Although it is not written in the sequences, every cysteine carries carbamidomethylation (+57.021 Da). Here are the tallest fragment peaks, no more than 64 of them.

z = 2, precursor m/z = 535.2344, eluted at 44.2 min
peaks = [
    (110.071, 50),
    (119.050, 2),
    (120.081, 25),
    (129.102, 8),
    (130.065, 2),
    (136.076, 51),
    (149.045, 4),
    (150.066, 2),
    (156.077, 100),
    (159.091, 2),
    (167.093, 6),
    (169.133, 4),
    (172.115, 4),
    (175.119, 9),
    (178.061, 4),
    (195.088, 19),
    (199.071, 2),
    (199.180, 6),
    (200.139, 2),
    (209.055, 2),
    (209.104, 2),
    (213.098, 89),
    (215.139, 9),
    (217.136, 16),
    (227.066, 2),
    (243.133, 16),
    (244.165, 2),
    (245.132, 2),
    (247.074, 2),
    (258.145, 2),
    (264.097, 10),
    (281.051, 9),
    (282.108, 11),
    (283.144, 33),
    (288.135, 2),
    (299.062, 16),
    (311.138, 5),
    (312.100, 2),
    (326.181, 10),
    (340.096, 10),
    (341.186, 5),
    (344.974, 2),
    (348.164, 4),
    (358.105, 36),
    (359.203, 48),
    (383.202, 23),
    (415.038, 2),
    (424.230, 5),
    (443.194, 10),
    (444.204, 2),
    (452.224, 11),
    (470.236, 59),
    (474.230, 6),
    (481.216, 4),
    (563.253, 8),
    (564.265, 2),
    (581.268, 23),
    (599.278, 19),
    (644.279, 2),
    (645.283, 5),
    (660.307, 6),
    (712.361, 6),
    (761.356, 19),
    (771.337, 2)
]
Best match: (-17.03)-QDMLESGLGH
Assignment confidence: firm, 99%
PTMs: cyclisation to pyroglutamate on the N-terminus
Calculated mass: 1068.4546 Da
Mass error: -0.3 ppm
Backbone bonds with an ion: 8 of 9
Protein: Nesprin-4 (SYNE4, Q8N205)
Location: 298-307
Taxon: Homo sapiens
Order taken from the database: Q1-D2
Fragment matches: 110.07 is H immonium; 156.08 is y1; 195.09 is y2-H2O; 199.07 is a2; 209.06 is b2-H2O; 213.10 is y2; 215.14 is internal LE-CO; 217.14 is internal ML-CO; 227.07 is b2; 243.13 is internal LE; 245.13 is internal ML; 247.07 is internal DM; 258.15 is internal SGL; 326.18 is y3; 340.10 is b3-H2O; 358.11 is b3; 383.20 is y4; 452.22 is y5-H2O; 470.24 is y5; 581.27 is y6-H2O; 599.28 is y6; 712.36 is y7

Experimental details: The biological source of the sample is Homo sapiens. Fragmentation | HCD.